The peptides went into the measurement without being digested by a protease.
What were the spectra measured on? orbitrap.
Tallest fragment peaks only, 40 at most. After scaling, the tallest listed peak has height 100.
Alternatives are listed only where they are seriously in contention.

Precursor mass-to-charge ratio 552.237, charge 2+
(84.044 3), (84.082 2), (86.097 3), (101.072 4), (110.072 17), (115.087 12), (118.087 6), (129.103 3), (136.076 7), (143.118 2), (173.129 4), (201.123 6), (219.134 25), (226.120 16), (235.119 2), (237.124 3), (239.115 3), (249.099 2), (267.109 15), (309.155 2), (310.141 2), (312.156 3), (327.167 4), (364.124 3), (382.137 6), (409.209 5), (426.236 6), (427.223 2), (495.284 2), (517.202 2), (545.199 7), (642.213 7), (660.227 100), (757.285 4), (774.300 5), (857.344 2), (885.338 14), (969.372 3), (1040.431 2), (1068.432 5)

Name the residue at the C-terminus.
The residue is valine (V).

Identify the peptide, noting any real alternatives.
HEDYDPQTV
Match confidence: 99%

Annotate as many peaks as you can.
{"imm E-H2O": 84.044, "imm Q": 101.072, "imm H": 110.072, "y1+": 118.087, "imm Y": 136.076, "y2-H2O+": 201.123, "y2+": 219.134, "internal-PQ": 226.120, "a2+": 239.115, "b2-H2O+": 249.099, "b2+": 267.109, "internal-PQT-H2O": 309.155, "internal-PQT": 327.167, "b3-H2O+": 364.124, "b3+": 382.137, "y4-H2O+": 426.236, "y4-NH3+": 427.223, "a4+": 517.202, "b4+": 545.199, "b5-H2O+": 642.213, "b5+": 660.227, "b6+": 757.285, "a7+": 857.344, "b7+": 885.338}

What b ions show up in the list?
b2, b3, b4, b5, b6 and b7.